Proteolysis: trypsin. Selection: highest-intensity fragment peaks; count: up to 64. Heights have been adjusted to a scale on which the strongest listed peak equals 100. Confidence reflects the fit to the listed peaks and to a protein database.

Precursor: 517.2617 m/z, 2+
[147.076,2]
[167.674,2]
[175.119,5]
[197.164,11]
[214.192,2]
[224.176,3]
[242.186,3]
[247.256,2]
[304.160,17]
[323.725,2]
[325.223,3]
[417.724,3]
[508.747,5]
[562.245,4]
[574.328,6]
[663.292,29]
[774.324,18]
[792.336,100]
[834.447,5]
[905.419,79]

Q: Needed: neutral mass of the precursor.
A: From (m/z − 1.00728) × 2 we get 1032.509 Da.

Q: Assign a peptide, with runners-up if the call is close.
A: KIETEEER
Match probability: 99%

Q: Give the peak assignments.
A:
175.119  y1
214.192  a2
224.176  b2-H2O
242.186  b2
304.160  y2
508.747  precursor-NH3 2+
562.245  y4
663.292  y5
774.324  y6-H2O
792.336  y6
905.419  y7

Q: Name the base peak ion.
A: The signal at m/z 792.336 corresponds to y6, namely the last 6 residues (ETEEER), charge 1+.

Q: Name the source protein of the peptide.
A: Protein PAF1 homolog (VIP2, F4HQA1), residues 129 to 136; number of other genes with the same peptide: 2.